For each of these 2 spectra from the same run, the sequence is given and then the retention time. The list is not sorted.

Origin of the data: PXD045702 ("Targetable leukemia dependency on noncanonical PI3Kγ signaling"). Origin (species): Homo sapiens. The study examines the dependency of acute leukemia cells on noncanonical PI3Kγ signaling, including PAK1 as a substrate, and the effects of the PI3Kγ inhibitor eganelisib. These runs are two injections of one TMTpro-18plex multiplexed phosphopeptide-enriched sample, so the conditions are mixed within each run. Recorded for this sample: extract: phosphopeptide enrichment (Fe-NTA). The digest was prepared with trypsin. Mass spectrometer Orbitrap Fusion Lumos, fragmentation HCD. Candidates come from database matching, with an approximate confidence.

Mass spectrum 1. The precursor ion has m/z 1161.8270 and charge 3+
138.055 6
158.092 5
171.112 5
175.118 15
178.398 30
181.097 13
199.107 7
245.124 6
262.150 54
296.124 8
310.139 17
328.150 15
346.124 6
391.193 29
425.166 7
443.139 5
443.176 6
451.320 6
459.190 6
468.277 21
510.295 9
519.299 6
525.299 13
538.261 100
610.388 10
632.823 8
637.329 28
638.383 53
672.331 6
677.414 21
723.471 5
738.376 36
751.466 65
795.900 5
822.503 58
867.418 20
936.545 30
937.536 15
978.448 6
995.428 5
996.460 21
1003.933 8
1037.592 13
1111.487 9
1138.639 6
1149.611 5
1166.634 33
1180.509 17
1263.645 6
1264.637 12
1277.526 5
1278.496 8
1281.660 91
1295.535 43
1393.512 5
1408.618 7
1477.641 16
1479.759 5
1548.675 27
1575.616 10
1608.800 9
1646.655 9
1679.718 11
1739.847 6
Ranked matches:
#1 (tmtpro)-YGLLANTEDPTEMAS(ph)LDS(ph)DEETVFESR 0.99
Fragment matches: y1 (175.118), y2 (262.150), y3 (391.193), y4 (538.261), y5 (637.329), y6 (738.376), y7 (867.418), y8 (996.460), y9 (1111.487), y10 (1278.496), y11 (1393.512), b1 (468.277), b2 (525.299), b3 (638.383), b4 (751.466), b5 (822.503), b6 (936.545), b7 (1037.592), b8 (1166.634), b9 (1281.660), b11 (1479.759), b12 (1608.800), b13 (1739.847), y1-17 (158.092), y2-17 (245.124), y8-18 (978.448), y10-98 (1180.509), y11-98 (1295.535), y12-98 (1408.618), y13-98 (1575.616), y14-98 (1646.655), b8-17 (1149.611), b9-18 (1263.645), b9-17 (1264.637), a3 (610.388), a4 (723.471), a8 (1138.639), int GL (171.112), int PT-18 (181.097), int PT (199.107), int PTE-18 (310.139), int PTE (328.150), int TED (346.124), int TEDP (443.176), int PTEM (459.190)
tR = 115.2 min

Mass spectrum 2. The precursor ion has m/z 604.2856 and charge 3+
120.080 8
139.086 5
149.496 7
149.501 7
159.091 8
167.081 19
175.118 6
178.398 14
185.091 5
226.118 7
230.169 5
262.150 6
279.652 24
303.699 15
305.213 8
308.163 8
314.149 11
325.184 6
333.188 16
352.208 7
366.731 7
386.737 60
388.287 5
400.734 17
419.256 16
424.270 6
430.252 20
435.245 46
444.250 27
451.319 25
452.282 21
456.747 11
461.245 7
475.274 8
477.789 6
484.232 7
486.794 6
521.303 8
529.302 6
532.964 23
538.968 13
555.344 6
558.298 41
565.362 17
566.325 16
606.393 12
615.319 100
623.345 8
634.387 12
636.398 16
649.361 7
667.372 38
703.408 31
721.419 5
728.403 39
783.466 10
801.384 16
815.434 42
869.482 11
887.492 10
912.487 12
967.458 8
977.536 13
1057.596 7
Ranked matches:
#1 (tmtpro)-FS(ph)LS(ph)PSLGPQASR 0.99
Fragment matches: y1 (175.118), y2 (262.150), y3 (333.188), y4 (461.245), y5 (558.298), y5^2 (279.652), y6 (615.319), y6^2 (308.163), y7 (728.403), y8 (815.434), y9 (912.487), y9^2 (456.747), b1 (452.282), b2-98 (521.303), b3-98 (634.387), b4-98 (801.384), Imm-F (120.080), cleaved tag (305.213)
tR = 74.3 min